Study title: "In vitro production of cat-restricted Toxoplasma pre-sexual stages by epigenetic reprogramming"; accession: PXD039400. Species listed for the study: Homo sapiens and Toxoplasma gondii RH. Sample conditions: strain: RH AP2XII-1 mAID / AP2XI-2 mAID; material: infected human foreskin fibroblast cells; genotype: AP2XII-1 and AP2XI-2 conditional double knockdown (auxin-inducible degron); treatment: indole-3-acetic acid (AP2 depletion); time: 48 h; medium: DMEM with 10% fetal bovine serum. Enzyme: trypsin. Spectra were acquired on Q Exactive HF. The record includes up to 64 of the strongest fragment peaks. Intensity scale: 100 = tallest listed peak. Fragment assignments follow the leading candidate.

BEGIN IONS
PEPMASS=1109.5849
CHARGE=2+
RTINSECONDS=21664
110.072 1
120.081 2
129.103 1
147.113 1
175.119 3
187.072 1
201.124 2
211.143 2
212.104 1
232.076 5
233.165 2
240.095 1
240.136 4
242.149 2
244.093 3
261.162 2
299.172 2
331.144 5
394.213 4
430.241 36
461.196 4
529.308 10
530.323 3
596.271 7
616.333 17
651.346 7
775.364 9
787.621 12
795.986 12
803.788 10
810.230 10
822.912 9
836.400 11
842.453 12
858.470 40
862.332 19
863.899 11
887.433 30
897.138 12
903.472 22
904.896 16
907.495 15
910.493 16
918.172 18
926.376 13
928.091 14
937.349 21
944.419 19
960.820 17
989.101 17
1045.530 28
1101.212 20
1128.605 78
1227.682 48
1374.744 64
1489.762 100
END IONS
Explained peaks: 175.119 y1, 430.241 y4, 529.308 y5, 616.333 y6, 858.470 y8, 1128.605 y11, 1227.682 y12, 1374.744 y13, 1489.762 y14, 232.076 b2, 331.144 b3, 120.081 imm. F
Call: AC[Carbamidomethyl]VITALDFVNGVLESVPTGR (99%)
PTMs: carbamidomethylation on C2; Formula: C97H160N26O31S; Theoretical neutral mass: 2217.1464 Da; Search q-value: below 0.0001